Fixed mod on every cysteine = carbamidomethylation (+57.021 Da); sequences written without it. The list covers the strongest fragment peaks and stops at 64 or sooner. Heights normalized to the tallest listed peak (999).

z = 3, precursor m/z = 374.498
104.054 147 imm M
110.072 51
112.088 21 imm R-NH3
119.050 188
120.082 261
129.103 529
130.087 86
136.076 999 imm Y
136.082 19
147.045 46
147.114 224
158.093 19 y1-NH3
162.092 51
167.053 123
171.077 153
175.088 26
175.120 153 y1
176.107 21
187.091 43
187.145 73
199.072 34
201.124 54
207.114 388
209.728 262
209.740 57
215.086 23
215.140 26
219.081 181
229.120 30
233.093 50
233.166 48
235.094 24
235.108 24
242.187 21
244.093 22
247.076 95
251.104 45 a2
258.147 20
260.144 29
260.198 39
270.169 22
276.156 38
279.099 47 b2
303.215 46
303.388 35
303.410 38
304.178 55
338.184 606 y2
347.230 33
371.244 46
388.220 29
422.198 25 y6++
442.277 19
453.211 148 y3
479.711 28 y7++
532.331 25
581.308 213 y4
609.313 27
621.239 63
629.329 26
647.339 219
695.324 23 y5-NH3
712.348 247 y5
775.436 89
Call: YDMMKDYR (very high)
Modifications: none
Theoretical neutral mass: 1120.4682 Da
Matched intensity: 40%
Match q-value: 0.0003
Measured neutral mass: 1120.472 Da
Order not fixed by the main ion series: none

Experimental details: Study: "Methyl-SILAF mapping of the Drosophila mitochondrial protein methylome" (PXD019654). Material from Drosophila melanogaster was analysed. Proteolytic enzyme: trypsin. The peptide ions were fragmented by HCD.